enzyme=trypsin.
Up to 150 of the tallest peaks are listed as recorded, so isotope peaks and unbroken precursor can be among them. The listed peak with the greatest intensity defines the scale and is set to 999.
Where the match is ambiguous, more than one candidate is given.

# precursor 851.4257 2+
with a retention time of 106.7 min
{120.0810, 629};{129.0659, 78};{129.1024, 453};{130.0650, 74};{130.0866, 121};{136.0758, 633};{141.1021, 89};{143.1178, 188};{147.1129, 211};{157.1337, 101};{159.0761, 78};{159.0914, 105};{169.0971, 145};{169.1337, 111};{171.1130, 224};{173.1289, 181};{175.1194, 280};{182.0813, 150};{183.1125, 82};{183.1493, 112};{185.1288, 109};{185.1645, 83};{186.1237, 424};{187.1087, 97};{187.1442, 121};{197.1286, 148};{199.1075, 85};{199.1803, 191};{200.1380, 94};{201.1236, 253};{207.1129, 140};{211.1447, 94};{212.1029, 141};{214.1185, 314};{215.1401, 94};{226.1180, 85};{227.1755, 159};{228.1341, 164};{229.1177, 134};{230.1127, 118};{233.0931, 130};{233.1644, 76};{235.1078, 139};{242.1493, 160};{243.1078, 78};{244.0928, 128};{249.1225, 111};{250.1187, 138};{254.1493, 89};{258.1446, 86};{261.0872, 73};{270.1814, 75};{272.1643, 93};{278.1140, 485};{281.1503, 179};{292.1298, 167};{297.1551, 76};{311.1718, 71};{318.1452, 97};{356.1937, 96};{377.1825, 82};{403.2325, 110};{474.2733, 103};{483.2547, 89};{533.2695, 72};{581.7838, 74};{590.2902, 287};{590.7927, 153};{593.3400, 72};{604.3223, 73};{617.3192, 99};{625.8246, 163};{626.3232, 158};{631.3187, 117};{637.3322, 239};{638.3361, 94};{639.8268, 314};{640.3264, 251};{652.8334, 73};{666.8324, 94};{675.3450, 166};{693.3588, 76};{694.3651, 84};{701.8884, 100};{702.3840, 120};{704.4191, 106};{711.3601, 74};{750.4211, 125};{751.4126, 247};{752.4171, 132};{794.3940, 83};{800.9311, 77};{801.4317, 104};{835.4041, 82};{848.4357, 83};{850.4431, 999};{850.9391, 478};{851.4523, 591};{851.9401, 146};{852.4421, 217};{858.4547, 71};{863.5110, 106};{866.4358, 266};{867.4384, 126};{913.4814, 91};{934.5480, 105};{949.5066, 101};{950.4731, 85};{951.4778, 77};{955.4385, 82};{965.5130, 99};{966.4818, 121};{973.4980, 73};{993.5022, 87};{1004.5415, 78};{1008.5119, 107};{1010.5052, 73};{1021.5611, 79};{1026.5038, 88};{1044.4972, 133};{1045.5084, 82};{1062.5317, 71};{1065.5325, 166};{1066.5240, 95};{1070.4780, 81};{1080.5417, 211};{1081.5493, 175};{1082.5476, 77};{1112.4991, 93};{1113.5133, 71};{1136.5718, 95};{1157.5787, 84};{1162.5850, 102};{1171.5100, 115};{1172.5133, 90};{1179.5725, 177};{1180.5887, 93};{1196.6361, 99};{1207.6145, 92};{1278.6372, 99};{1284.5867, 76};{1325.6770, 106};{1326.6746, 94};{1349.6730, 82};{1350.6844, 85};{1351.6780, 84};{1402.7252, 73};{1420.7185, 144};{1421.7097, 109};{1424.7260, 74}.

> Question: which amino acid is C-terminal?
K (lysine).

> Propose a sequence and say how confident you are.
YNVEDFALIYAGAQK [very high]

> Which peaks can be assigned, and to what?
imm F: 120.0810
y1-18: 129.1024
y1-17: 130.0866
imm Y: 136.0758
y1: 147.1129
a2: 250.1187
y2-17: 258.1446
b2-17: 261.0872
b2: 278.1140
int YAG: 292.1298
b3: 377.1825
y4: 403.2325
y5: 474.2733
y6: 637.3322
y6 M+1: 638.3361
y7: 750.4211
y8: 863.5110
y9: 934.5480
b9: 1065.5325
y11: 1196.6361
y12: 1325.6770
y12 M+1: 1326.6746
y13: 1424.7260